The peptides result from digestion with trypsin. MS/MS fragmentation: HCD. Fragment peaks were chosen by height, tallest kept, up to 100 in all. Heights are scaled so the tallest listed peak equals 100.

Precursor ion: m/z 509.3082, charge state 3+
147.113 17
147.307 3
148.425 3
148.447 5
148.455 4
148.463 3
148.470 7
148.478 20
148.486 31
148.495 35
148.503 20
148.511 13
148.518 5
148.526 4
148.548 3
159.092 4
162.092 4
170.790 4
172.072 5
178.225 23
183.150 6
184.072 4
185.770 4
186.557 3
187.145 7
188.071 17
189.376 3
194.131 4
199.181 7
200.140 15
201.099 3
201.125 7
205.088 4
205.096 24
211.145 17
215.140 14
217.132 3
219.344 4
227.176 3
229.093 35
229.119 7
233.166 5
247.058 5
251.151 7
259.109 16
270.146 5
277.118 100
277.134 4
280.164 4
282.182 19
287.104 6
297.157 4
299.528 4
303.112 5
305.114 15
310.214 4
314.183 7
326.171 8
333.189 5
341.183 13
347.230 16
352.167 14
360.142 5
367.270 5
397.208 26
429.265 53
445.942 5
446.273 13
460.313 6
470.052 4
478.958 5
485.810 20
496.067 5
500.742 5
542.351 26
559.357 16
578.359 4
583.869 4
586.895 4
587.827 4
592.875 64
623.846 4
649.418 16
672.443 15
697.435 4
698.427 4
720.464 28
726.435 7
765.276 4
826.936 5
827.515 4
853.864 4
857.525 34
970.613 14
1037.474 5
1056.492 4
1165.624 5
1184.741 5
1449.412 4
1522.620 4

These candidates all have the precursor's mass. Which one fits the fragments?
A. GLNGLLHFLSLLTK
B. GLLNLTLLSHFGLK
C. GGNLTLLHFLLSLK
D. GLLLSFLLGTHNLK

C, that is, GGNLTLLHFLLSLK. Matched b and y ion counts: 3 for A, 1 for B, 13 for C and 1 for D.

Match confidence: 99%
Annotated peaks: y(10)²⁺ (592.875), y(7)²⁺ (429.265), b(3) (229.093), y(7) (857.525), y(6) (720.464), y(9)²⁺ (542.351), y(8)²⁺ (485.810), y(1) (147.113), y(11)²⁺ (649.418), y(3) (347.230), y(8) (970.613), y(13)-NH3²⁺ (726.435), y(4) (460.313), y(10) (1184.741), y(12)-H2O²⁺ (697.435), y(10)-H2O²⁺ (583.869), a(3) (201.099)